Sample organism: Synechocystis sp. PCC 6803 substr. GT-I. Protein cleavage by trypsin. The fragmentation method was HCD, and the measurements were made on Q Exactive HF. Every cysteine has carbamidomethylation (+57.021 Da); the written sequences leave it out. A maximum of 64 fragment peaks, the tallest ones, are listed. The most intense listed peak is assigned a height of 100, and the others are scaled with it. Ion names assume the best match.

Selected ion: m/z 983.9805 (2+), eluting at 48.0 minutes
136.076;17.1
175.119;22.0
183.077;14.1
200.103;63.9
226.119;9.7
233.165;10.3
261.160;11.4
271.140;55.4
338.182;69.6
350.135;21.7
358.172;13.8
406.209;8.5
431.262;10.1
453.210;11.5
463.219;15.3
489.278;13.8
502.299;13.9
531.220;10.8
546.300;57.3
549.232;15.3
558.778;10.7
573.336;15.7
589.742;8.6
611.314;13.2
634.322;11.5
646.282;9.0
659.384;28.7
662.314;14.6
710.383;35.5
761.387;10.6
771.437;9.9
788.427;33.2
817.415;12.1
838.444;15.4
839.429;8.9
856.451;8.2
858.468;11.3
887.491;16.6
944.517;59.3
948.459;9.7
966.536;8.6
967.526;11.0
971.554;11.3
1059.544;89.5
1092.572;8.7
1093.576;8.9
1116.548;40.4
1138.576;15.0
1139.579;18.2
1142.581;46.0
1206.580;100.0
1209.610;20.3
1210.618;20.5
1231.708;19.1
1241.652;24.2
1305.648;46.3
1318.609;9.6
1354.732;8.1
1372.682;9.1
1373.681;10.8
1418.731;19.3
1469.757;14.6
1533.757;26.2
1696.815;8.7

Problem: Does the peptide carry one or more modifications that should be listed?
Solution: Yes, namely oxidation on M8 and deamidation on N9.

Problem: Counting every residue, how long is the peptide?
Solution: 19 residues in total.

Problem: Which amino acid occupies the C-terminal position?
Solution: The residue is arginine (R).

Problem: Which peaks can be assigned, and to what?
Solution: 175.119 [y1+]; 489.278 [y5+]; 546.300 [y6+]; 659.384 [y7+]; 788.427 [y8+]; 887.491 [y9+]; 944.517 [y10+]; 1059.544 [y11+]; 1206.580 [y12+]; 1305.648 [y13+]; 1418.731 [y14+]; 1533.757 [y15+]; 1696.815 [y16+]; 948.459 [y18++]; 200.103 [b2+]; 271.140 [b3+]; 549.232 [b5+]; 662.314 [b6+]; 761.387 [b7+]; 1142.581 [y12-CH4SO+]; 1241.652 [y13-CH4SO+]; 1354.732 [y14-CH4SO+]; 1469.757 [y15-CH4SO+]; 183.077 [b2-NH3+]; 531.220 [b5-H2O+]; 634.322 [a6+]; 350.135 [internal-AYD]; 463.219 [internal-AYDL]; 136.076 [immonium Y]

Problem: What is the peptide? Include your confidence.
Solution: AQAYDLVM[Oxidation]N[Deamidated]GVEIGGGSLR [high]

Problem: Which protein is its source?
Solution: Aspartate--tRNA(Asp/Asn) ligase (aspS, P73851), residues 477 to 495.

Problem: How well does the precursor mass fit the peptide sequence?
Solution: The m/z should be 983.9806 in theory, so the error is -0.1 ppm.

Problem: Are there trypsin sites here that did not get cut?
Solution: No missed cleavages.

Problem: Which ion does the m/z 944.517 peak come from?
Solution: Peak m/z 944.517 -> y10+: the last 10 residues (GVEIGGGSLR), charge 1+.